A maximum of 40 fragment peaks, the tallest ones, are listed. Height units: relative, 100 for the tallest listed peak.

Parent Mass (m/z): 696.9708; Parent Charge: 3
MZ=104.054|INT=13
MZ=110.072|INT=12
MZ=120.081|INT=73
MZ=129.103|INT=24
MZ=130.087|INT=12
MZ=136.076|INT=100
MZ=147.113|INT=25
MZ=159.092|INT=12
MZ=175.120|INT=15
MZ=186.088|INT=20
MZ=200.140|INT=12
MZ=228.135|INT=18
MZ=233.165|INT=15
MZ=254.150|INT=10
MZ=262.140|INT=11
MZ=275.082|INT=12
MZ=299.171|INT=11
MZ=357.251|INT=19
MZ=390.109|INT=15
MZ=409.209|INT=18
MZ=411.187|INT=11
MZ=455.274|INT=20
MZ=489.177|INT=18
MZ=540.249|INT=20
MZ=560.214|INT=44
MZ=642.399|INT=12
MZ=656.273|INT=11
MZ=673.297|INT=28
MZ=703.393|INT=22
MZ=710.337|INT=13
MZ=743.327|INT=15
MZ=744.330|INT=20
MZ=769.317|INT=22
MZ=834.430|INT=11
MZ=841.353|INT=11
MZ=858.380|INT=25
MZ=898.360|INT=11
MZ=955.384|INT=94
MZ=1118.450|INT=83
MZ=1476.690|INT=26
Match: NC(+57.02)DVAIANIYGENDMFDK
Posterior probability: 99%
Error: -1.1 ppm | Backbone bonds with an ion: 15 of 17 | Neutral mass: 2087.891 Da
Annotated peaks: y(1) 147.11, y(2) 262.14, y(3) 409.21, y(4) 540.25, y(6) 769.32, y(7) 898.36, y(8) 955.38, y(9) 1118.45, b(2) 275.08, b(3) 390.11, b(4) 489.18, b(5) 560.21, b(6) 673.30, b(7) 744.33, b(8) 858.38, y(1)-H2O 129.10, y(1)-NH3 130.09, b(6)-NH3 656.27, b(8)-NH3 841.35, int(AN) 186.09, int(NI-CO) 200.14, int(NI) 228.14, int(IAN) 299.17, immonium M 104.05, immonium F 120.08, immonium Y 136.08

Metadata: Sample from Trypanosoma brucei. The sample: material: cells; time: bloodstream form. For digestion, trypsin was used. For these measurements the instrument was Q Exactive. Peaks come from MaxQuant's processed lists, in which most multiply charged fragments are given as 1+.